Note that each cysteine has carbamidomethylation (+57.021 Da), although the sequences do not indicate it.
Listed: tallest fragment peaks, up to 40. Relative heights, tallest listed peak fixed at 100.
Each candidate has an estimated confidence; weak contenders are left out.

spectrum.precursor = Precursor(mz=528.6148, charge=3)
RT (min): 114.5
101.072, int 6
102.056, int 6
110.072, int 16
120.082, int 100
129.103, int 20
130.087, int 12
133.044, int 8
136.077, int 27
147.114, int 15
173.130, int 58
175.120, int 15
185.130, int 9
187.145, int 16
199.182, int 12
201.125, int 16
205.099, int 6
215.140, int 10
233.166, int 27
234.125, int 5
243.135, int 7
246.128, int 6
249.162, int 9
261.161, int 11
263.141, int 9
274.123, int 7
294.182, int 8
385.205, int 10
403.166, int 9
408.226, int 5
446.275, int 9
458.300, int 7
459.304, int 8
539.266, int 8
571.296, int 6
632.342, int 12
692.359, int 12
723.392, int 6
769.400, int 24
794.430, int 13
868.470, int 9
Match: SLLECLVHADSAIR
ID confidence: 0.99
Next best: -
Mods: only the fixed ones | Calculated mass: 1582.8137 Da | Matched intensity: 36% | Bond coverage: 7 of 13 | Protein match: tRNA methylation protein (CAALFM_C210820CA, A0A1D8PIS7) | Observed mass: 1582.823 Da | Order not fixed by the main ion series: S1-L2, L3-E4, C5-L6, A9-D10, S11-I13
Interpreted peaks:
a2: 173.130
y7: 769.400
b2: 201.125
Imm-H: 110.072
y1: 175.120
y6: 632.342
y12++: 692.359
y7++: 385.205
y8: 868.470
y4: 446.275
internal LEC: 403.166
Imm-C(cam): 133.044
Imm-E: 102.056
y10++: 571.296
Probable co-eluting peptide: LFAAIMNFK/2 at m/z 527.79, with y1 147.114, b2 261.161, y2 294.182, y3 408.226, y4 539.266, y6 723.392, y7 794.430

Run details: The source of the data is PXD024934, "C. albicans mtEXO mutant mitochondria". The sample under study is from Candida albicans. Recorded for this sample: material: isolated mitochondria; extract: FASP trypsin digest. Digested with trypsin. Tandem mass spectra were obtained on LTQ Orbitrap Elite by means of HCD fragmentation.